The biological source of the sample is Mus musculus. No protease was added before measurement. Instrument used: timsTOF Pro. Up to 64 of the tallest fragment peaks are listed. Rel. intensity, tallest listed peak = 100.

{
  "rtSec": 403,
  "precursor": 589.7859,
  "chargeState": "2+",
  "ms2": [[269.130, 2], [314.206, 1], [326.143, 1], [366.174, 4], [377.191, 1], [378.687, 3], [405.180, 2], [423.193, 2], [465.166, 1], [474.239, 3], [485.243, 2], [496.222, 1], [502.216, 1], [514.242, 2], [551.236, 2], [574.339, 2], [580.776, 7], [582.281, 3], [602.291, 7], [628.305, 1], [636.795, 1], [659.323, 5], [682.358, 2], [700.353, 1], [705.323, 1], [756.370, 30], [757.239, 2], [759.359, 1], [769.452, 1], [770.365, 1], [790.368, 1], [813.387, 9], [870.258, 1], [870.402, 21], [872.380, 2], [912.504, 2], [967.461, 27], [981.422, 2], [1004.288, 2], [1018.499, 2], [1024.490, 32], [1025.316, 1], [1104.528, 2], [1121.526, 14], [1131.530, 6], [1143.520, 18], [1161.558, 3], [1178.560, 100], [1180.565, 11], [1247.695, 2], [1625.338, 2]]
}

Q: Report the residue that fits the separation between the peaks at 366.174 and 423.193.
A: Delta = 57.019; match: glycine (G) (residue mass 57.021).

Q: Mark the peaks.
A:
  474.239 y6
  602.291 y8 +GA
  659.323 y9 +G
  756.370 y10 +P
  378.687 y10^2
  813.387 y11 +G
  870.402 y12 +G
  967.461 y13 +P
  1024.490 y14 +G
  1121.526 y15 +P
  366.174 b5
  423.193 b6 +G
  705.323 b10
  1104.528 y15-NH3
  405.180 b6-H2O
  872.380 b13-H2O
  580.776 precursor-H2O^2
  1178.560 precursor

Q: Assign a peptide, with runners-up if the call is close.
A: GPGPGGPGGAGGARGG [99%]